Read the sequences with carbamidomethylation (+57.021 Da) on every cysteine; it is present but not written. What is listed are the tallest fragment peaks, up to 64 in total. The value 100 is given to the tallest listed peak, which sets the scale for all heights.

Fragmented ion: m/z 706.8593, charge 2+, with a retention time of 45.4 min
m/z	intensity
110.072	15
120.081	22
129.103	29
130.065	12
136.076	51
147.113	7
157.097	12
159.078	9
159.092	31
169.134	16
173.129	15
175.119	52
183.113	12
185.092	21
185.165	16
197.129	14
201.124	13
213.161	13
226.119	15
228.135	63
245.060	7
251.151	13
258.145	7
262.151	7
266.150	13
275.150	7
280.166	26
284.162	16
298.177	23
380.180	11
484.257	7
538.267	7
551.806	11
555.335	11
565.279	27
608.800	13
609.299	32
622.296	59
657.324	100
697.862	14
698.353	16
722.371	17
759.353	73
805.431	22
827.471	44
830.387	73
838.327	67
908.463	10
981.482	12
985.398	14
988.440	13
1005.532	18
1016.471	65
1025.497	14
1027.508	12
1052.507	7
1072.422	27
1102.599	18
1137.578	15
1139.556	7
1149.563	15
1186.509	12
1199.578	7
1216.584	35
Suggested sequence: VPSLWAHGFQDR
Confidence in the match: firm
PTMs: none | Theoretical neutral mass: 1411.6997 Da | Matched intensity: 55% | Bond coverage: 9 of 11 | Residues the ladder does not order: F9-D11
Assignments: y1 = 175.119; y4 = 565.279; y5 = 622.296; y6 = 759.353; y6++ = 380.180; y7 = 830.387; y8 = 1016.471; y10 = 1216.584; y10++ = 608.800; y11++ = 657.324; b2 = 197.129; b3 = 284.162; y10-NH3 = 1199.578; b3-H2O = 266.150; a2 = 169.134; prec-H2O++ = 697.862; prec-NH3++ = 698.353; internal PS-CO = 157.097; internal SL-CO = 173.129; internal SL-H2O = 183.113; internal PS = 185.092; internal SL = 201.124; internal PSL-H2O = 280.166; internal PSL = 298.177; internal PSLW = 484.257; Imm-H = 110.072; Imm-F = 120.081; Imm-W = 159.092

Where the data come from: The material is from Homo sapiens. These are HCD spectra.